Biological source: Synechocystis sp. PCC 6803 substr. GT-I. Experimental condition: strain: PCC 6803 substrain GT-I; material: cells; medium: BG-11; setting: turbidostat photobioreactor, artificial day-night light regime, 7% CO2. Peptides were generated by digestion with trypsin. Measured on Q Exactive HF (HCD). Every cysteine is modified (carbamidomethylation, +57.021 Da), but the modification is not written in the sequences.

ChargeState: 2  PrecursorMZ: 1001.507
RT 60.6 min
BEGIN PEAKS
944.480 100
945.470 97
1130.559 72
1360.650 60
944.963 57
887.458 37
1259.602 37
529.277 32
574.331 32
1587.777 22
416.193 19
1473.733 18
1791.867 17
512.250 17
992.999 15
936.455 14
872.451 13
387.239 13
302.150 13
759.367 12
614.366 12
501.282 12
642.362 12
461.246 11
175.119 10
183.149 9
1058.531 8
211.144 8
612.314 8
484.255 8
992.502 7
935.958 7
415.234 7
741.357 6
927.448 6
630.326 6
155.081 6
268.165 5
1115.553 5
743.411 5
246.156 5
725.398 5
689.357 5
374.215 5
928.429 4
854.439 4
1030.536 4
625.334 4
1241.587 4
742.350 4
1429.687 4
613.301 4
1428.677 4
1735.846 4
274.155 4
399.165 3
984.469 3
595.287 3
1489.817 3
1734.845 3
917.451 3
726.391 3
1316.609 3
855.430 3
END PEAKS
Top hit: IPGFNLTEWGPTDLSQAR 99%
Elemental formula: C90H136N24O28
Share of listed intensity explained: 92%
Bond coverage: 16 of 17
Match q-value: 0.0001
From protein: Slr0380 protein (slr0380, Q55594)
Protein positions: 223-240
Precursor neutral mass: 2000.999 Da
Fragment matches: internal-PG = 155.081, y(1) = 175.119, a(2) = 183.149, b(2) = 211.144, y(2) = 246.156, b(3) = 268.165, internal-PGF = 302.150, y(3) = 374.215, a(4) = 387.239, b(4) = 415.234, internal-PGFN = 416.193, y(4) = 461.246, a(5) = 501.282, b(5)-17 = 512.250, b(5) = 529.277, y(5) = 574.331, a(6) = 614.366, b(6)-17 = 625.334, internal-PGFNLT = 630.326, b(6) = 642.362, y(6) = 689.357, b(7)-18 = 725.398, b(7) = 743.411, b(8)-18 = 854.439, b(8)-17 = 855.430, b(8) = 872.451, y(8) = 887.458, y(9)-17 = 927.448, y(17)-18(2+) = 935.958, y(17)-17(2+) = 936.455, y(9) = 944.480, y(17)(2+) = 944.963, y(17)(2+) 13C = 945.470, parent-18(2+) = 992.502, parent-17(2+) = 992.999, a(9) = 1030.536, b(9) = 1058.531, b(10) = 1115.553, y(10) = 1130.559, y(11)-18 = 1241.587, y(11) = 1259.602, y(12) = 1360.650, b(13) = 1428.677, b(13) 13C = 1429.687, y(13) = 1473.733, y(14) = 1587.777, y(15) = 1734.845, y(15) 13C = 1735.846, y(16) = 1791.867